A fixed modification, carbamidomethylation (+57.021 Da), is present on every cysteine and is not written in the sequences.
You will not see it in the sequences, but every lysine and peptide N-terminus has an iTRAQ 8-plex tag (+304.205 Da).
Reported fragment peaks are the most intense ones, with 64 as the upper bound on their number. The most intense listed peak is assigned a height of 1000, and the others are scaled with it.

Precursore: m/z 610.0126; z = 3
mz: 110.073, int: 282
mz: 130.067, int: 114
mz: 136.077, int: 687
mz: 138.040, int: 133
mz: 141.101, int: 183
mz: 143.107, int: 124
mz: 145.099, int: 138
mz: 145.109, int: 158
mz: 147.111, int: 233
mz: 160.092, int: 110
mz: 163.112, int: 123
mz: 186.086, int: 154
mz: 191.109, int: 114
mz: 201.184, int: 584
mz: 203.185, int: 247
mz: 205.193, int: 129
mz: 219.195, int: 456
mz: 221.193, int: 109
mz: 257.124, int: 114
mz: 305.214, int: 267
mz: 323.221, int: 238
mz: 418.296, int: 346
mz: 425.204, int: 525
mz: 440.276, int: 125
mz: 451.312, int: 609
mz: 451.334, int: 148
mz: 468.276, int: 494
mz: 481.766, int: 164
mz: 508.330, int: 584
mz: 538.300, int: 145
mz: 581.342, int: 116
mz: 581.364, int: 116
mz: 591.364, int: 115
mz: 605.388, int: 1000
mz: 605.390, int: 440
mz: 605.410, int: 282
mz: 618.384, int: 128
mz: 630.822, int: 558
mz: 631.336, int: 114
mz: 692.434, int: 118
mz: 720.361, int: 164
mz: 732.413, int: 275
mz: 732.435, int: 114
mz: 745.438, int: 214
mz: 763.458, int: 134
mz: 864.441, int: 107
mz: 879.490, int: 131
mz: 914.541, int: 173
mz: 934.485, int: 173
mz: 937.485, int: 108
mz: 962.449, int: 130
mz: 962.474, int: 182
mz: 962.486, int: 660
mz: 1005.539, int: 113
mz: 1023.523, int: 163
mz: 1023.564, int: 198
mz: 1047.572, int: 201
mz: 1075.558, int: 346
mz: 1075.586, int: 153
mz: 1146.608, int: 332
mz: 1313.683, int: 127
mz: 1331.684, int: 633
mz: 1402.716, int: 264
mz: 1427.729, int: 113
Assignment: IEANFSGLSPGK
Posterior probability: 0.99
Close rivals: none
Modifications: only the fixed ones
Calculated monoisotopic mass: 1827.0352 Da
Mass error: -10.5 ppm
Matched intensity: 20%
Precursor neutral mass: 1827.016 Da
Stretches of unproven order: E2-A3, S6-G7
Peak annotations:
| m/z | ion |
|---|---|
| 305.214 | tag ion |
| 418.296 | b1 |
| 451.312 | y1 |
| 508.330 | y2 |
| 605.390 | y3 |
| 618.384 | b3 |
| 692.434 | y4 |
| 732.413 | b4 |
| 879.490 | b5 |
| 1005.539 | b7-18 |
| 1023.523 | b7 |

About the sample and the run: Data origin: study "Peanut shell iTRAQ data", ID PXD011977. Derived from Arachis hypogaea. The sample: run type: fraction series; material: shell; extract: high-pH reversed-phase peptide fraction; itraq channels: mixed treatment conditions. Proteins were cut into peptides with trypsin. The instrument used was TripleTOF 5600.